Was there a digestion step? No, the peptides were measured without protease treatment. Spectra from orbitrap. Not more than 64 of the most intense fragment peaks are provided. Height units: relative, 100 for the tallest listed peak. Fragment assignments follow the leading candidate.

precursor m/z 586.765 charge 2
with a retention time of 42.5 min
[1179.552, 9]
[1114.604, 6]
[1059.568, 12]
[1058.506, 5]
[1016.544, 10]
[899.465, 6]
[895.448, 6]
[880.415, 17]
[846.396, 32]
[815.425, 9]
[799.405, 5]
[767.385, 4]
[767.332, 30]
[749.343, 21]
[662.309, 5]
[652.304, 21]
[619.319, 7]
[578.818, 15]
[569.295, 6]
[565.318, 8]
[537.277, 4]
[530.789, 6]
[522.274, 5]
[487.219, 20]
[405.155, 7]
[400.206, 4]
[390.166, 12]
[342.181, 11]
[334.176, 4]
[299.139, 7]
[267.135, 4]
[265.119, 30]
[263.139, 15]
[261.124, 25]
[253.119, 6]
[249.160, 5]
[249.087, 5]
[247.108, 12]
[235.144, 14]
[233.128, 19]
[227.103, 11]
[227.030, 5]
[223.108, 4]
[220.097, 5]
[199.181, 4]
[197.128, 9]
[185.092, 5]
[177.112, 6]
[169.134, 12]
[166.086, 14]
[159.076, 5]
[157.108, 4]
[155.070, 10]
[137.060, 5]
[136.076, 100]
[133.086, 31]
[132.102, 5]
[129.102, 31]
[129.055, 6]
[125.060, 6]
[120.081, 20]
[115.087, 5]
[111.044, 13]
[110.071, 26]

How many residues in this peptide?
It contains 9 residues.

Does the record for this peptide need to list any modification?
No reportable modification.

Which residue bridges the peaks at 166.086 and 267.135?
Spacing 101.049 -> threonine (T), residue mass 101.048.

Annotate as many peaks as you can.
y1 +F at 166.086, y2 +T at 267.135, y4 +RN at 537.277, y5 +D at 652.304, y6 +D at 767.332, y7 +L at 880.415, a2 at 265.119, immonium F at 120.081, immonium Y at 136.076

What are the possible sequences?
EYLDDRNTF (high, 99%)

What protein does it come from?
Cellular tumor antigen p53 (TP53, P04637), residues 204 to 212.

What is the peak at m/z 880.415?
The peak at m/z 880.415 is y7: the last 7 residues (LDDRNTF), charge 1+.